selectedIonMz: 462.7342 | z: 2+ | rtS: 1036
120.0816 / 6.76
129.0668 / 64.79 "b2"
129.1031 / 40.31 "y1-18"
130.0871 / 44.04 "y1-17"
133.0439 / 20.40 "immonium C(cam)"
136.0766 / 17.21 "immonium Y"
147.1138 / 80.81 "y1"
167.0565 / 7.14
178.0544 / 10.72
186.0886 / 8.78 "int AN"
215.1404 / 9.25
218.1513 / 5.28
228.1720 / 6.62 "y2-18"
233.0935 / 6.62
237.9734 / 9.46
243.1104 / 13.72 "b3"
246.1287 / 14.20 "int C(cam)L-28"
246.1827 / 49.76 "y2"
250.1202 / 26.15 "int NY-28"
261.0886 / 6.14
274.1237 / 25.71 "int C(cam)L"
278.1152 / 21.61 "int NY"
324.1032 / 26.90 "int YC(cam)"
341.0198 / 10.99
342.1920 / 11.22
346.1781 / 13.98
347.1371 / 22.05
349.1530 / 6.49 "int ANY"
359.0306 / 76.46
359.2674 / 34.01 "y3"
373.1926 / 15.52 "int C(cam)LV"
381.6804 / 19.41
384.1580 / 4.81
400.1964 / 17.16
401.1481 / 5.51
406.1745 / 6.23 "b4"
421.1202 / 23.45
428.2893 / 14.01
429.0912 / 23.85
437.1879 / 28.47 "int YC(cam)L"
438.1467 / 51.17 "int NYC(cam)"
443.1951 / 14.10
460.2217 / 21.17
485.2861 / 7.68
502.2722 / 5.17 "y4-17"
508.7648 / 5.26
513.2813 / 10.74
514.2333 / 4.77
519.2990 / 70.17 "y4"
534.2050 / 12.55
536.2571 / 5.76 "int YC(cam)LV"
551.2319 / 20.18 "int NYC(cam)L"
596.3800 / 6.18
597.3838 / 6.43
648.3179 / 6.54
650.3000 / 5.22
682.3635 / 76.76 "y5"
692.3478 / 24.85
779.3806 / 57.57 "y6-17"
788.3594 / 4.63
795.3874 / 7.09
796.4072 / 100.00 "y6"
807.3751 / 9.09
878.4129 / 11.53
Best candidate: GANYC(cam)LVK, probability 99%
Molecular formula: C40H65N11O12S; Precursor mass error: +0.4 ppm; Matched intensity: 67%; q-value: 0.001; Protein: S-layer protein (KsCSTR_09970, A0A6G7GLF5); Protein's organism: Kuenenia stuttgartiensis; Measured neutral mass: 923.454 Da; Stretches of unproven order: G1-A2

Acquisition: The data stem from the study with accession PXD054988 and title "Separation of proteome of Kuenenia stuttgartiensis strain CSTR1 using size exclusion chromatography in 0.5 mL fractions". Source species: Candidatus Kuenenia stuttgartensis. Experimental condition: run type: fraction series; strain: CSTR1; material: cell extract; extract: size exclusion fraction F3 (0.5 mL); fraction: F3. Cleavage enzyme: trypsin. Tandem mass spectra were obtained on Orbitrap Fusion by means of HCD fragmentation.